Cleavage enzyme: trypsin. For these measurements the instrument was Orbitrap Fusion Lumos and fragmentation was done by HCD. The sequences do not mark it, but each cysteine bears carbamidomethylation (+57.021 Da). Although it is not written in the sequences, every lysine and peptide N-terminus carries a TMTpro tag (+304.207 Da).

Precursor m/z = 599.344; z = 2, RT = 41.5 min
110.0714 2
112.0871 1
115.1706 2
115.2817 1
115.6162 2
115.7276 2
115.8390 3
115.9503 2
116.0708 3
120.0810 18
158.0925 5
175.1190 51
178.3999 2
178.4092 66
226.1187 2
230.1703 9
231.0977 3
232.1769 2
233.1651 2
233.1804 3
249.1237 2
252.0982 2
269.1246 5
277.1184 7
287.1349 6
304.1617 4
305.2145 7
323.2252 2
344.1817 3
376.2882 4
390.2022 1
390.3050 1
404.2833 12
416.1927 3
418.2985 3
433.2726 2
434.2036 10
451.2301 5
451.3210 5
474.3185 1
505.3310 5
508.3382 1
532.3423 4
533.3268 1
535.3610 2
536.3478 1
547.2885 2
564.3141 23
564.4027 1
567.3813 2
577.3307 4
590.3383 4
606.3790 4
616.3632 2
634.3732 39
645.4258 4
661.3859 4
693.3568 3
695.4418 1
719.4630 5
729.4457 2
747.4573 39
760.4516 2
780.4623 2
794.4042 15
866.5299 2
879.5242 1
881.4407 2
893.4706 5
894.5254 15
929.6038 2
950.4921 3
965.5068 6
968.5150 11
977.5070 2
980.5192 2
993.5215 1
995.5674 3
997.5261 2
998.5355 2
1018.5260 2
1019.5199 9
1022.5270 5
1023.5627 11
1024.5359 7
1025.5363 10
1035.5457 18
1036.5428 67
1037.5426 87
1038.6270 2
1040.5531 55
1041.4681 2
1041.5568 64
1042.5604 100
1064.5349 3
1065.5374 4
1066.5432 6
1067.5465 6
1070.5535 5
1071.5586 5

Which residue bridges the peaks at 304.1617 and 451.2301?
Spacing 147.0684 -> phenylalanine (F), residue mass 147.0684.

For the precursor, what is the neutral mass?
Evaluating 2 × (m/z − 1.00728) gives 1196.673 Da.

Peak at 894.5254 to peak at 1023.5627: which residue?
Here the gap is 129.0373, a match for glutamate (E) with its residue mass of 129.0426.

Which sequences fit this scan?
#1 VTEIFER (0.99)

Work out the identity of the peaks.
Imm-R-NH3 (112.0871), Imm-F (120.0810), y1-NH3+ (158.0925), y1+ (175.1190), y2-NH3+ (287.1349), y2+ (304.1617), tag ion (305.2145), TEI internal (344.1817), a1+ (376.2882), EIF internal (390.2022), b1+ (404.2833), y3-NH3+ (434.2036), y3+ (451.2301), b2+ (505.3310), y4-NH3+ (547.2885), y4+ (564.3141), prec-H2O++ (590.3383), a3+ (606.3790), b3-H2O+ (616.3632), b3+ (634.3732), y5+ (693.3568), a4+ (719.4630), b4-H2O+ (729.4457), b4+ (747.4573), y6+ (794.4042), a5+ (866.5299), b5+ (894.5254), a6+ (995.5674), b6+ (1023.5627)